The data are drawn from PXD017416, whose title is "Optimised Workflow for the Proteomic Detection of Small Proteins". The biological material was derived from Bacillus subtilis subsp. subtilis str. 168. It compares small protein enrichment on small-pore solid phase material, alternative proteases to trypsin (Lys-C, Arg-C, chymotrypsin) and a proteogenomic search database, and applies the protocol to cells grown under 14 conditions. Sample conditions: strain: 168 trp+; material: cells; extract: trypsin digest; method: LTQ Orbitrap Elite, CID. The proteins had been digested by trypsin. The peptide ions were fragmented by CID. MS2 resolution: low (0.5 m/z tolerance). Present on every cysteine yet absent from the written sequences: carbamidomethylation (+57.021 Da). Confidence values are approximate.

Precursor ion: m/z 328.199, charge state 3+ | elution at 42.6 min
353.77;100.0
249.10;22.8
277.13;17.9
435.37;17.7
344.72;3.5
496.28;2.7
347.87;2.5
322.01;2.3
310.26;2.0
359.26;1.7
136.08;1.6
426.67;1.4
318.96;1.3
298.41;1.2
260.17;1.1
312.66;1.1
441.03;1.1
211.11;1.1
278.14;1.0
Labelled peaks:
- a2 or y4^2+, 249.10
- b2, 277.13
- y6-18^2+, 344.72
- y6^2+, 353.77
- y7^2+, 435.37
- y4, 496.28
Best candidate: IYPIHALR, secure
Mods: none
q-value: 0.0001
Protein: Uncharacterized HTH-type transcriptional regulator YkoM (ykoM, O34949)
Measured neutral mass: 981.575 Da
Order not fixed by the main ion series: P3-I4, H5-R8